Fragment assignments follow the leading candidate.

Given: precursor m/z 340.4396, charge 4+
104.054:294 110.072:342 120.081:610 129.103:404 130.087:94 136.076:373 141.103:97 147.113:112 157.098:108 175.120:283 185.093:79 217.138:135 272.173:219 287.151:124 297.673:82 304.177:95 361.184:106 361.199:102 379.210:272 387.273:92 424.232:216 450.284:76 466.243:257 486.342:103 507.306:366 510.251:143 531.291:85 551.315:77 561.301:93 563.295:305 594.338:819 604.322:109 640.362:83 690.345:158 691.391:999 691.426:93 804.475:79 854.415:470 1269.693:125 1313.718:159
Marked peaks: y1 at 147.113, y3 at 450.284, y4 at 507.306, y5 at 594.338, y5^2 at 297.673, y6 at 691.391, y7 at 804.475, b3 at 424.232, y1-H2O at 129.103, y1-NH3 at 130.087, int PS-CO at 157.098, int PS at 185.093, int FR at 304.177, int GFR at 361.199, Imm-M at 104.054, Imm-H at 110.072, Imm-F at 120.081
Peptide: [Carbamidomethyl]-TKHMLPSGFRK
Certainty: speculative
Alternative assignments: TK[Carbamidomethyl]HMLPSGFRK (speculative); TKH[Carbamidomethyl]MLPSGFRK (speculative)
The peaks do not settle the modification site.

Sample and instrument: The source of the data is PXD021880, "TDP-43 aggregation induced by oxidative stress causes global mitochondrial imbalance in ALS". The sample was prepared from Mus musculus. Proteins were digested with trypsin. Instrument of acquisition: Q Exactive HF. These are deconvoluted peaks, so an ion of higher charge, the precursor included, can appear at its 1+ m/z.